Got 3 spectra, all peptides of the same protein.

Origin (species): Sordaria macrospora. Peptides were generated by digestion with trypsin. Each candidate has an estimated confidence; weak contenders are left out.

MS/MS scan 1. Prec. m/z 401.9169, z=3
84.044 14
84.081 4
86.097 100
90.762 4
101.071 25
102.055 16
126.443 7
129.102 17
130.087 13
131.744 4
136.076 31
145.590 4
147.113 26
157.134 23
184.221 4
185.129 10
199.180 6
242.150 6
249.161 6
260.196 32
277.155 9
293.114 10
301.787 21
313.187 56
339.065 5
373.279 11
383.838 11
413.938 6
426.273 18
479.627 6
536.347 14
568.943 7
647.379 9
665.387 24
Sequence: ALQLLEYLIK 99%
Matched peaks: 147.113: y1+ +K | 260.196: y2+ +I | 373.279: y3+ +L | 536.347: y4+ +Y | 665.387: y5+ +E | 185.129: b2+ +AL | 313.187: b3+ +Q | 426.273: b4+ +L | 129.102: y1-H2O+ | 130.087: y1-NH3+ | 647.379: y5-H2O+ | 157.134: a2+ | 242.150: internal LQ | 249.161: internal YL-CO | 277.155: internal YL | 293.114: internal EY | 84.044: immonium E-H2O | 84.081: immonium K-NH3 | 86.097: immonium L/I | 101.071: immonium Q | 102.055: immonium E | 136.076: immonium Y

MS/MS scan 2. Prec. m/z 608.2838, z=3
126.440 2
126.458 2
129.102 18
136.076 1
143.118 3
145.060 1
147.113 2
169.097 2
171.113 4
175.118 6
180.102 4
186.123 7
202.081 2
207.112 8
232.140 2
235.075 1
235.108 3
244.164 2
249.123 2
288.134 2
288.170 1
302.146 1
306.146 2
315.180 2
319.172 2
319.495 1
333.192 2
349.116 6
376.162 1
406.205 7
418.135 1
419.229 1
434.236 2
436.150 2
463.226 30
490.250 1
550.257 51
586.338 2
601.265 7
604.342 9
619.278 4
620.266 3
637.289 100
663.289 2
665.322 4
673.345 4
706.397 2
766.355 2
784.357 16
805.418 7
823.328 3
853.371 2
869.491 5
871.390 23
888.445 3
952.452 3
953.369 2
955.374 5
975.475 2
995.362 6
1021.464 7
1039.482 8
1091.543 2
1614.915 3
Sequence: GKFTGISGGM(ox)SFSSGSSGR 99%
Matched peaks: 175.118: y1+ +R | 232.140: y2+ +G | 319.172: y3+ +S | 406.205: y4+ +S | 463.226: y5+ +G | 550.257: y6+ +S | 637.289: y7+ +S | 784.357: y8+ +F | 871.390: y9+ +S | 186.123: b2+ +GK | 333.192: b3+ +F | 434.236: b4+ +T | 604.342: b6+ +GI | 805.418: b9+ +SGG | 952.452: b10+ +M(ox) | 1039.482: b11+ +S | 302.146: y3-NH3+ | 619.278: y7-H2O+ | 620.266: y7-NH3+ | 766.355: y8-H2O+ | 853.371: y9-H2O+ | 169.097: b2-NH3+ | 315.180: b3-H2O+ | 586.338: b6-H2O+ | 1021.464: b11-H2O+ | 143.118: internal GI-CO | 145.060: internal SG | 171.113: internal GI | 202.081: internal SGG | 207.112: internal SF-CO | 235.075: internal M(ox)S | 235.108: internal SF | 249.123: internal FT | 288.134: internal FTG-H2O | 306.146: internal FTG | 349.116: internal SGGM(ox) | 419.229: internal FTGI

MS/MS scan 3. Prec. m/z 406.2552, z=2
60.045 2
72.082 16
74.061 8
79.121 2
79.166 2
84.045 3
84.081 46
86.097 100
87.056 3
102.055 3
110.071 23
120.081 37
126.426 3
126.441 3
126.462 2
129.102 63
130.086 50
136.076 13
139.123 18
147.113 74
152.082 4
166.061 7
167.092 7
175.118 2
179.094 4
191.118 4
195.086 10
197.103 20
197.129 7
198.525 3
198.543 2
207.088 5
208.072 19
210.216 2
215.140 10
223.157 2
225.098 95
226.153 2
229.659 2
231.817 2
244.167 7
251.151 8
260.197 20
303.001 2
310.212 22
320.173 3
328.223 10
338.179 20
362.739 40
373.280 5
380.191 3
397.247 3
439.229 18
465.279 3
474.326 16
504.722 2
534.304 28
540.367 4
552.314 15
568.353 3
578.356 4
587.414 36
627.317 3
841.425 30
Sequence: SHLTLLK 99%
Matched peaks: 147.113: y1+ +K | 260.197: y2+ +L | 373.280: y3+ +L | 474.326: y4+ +T | 587.414: y5+ +L | 362.739: y6++ +H | 225.098: b2+ +SH | 338.179: b3+ +L | 439.229: b4+ +T | 552.314: b5+ +L | 129.102: y1-H2O+ | 130.086: y1-NH3+ | 207.088: b2-H2O+ | 320.173: b3-H2O+ | 534.304: b5-H2O+ | 60.045: a1+ | 197.103: a2+ | 397.247: p-H2O++ | 197.129: internal LT-H2O | 215.140: internal LT | 251.151: internal HL | 310.212: internal LTL-H2O | 328.223: internal LTL | 465.279: internal HLTL | 74.061: immonium T | 84.081: immonium K-NH3 | 86.097: immonium L/I | 110.071: immonium H

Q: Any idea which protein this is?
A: ENTH domain-containing protein (SMACR_01405, A0A8S8ZQG7).

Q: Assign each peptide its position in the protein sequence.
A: ALQLLEYLIK (39-48), SHLTLLK (60-66), GKFTGISGGMSFSSGSSGR (114-132).

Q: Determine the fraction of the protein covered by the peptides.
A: Of the 462 residues in the protein, the peptides cover 36, or 8%.